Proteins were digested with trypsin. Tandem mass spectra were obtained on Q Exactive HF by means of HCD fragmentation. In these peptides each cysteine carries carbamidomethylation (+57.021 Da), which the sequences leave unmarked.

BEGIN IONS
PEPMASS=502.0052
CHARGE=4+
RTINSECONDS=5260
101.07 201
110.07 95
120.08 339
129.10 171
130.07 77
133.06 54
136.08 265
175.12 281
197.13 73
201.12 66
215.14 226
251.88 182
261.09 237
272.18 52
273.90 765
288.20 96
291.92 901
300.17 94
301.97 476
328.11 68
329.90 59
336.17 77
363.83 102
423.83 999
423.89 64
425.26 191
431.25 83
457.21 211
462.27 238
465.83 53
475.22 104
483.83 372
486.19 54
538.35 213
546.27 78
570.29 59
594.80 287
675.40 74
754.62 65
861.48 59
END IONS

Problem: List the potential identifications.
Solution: MELTITQPDDWHLHLR
How sure: 99%

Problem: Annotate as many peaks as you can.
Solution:
175.12,y1
288.20,y2
425.26,y3
538.35,y4
675.40,y5
861.48,y6
431.25,y6 2+
546.27,y8 2+
594.80,y9 2+
261.09,b2
475.22,b4
457.21,b4-H2O
328.11,int. PDD
101.07,Q immonium
110.07,H immonium